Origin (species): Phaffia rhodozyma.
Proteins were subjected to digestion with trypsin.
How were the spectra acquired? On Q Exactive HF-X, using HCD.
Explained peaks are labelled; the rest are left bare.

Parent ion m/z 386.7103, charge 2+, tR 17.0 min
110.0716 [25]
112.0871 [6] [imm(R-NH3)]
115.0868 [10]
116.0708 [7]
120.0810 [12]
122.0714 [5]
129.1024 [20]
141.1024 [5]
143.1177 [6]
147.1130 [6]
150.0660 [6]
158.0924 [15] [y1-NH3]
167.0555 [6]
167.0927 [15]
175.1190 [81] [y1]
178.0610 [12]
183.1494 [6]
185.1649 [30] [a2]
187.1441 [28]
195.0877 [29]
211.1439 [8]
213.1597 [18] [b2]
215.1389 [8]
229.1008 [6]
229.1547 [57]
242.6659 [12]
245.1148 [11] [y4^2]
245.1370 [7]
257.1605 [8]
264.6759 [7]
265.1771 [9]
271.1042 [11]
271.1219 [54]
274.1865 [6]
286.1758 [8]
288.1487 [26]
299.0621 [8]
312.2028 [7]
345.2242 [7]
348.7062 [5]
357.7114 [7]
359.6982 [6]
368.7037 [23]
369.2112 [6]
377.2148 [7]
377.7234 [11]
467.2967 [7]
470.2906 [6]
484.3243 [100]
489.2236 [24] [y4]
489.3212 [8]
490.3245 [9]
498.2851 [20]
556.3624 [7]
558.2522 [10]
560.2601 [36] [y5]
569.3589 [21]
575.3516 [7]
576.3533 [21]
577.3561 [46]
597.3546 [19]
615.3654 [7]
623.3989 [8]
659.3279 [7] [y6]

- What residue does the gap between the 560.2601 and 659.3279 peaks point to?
  The spacing comes out at 99.0678. That corresponds to valine (V), residue mass 99.0684.

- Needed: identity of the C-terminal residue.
  Arginine (R).

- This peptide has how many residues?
  7 amino acid residues.

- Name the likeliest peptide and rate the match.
  IVAPGC[+57.0215]R, 95%

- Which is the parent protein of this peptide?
  Aromatic amino acid aminotransferase and related proteins (A0A0F7SUL7), residues 327 to 333.

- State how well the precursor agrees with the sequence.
  The calculated m/z is 386.7103, so the error is -0.1 ppm.